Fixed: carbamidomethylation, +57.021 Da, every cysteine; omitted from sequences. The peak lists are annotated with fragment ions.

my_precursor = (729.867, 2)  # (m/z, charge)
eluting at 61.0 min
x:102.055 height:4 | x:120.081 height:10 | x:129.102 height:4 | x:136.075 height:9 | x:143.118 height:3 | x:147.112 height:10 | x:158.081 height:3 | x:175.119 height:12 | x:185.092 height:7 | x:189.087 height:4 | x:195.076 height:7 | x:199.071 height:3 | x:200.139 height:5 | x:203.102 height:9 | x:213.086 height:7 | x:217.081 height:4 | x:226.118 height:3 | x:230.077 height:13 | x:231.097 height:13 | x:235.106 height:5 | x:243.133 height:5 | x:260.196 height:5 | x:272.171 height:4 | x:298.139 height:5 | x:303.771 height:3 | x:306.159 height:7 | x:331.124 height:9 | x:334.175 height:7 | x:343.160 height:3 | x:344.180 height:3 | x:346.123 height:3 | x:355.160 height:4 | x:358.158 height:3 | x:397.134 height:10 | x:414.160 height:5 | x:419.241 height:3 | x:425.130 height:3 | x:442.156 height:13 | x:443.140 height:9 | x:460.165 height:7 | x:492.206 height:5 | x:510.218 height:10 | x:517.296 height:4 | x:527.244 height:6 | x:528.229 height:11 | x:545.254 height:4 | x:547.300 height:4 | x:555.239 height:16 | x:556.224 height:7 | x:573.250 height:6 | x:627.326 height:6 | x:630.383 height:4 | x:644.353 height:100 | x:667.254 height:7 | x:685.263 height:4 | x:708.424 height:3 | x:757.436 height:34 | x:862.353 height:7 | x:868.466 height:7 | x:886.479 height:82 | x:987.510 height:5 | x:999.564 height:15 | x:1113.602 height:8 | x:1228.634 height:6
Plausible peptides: no peptide assigned

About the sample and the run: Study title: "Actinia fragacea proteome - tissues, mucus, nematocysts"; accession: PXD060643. Material from Actinia fragacea was analysed. Proteolysis: trypsin. The mass spectrometer was Q Exactive HF.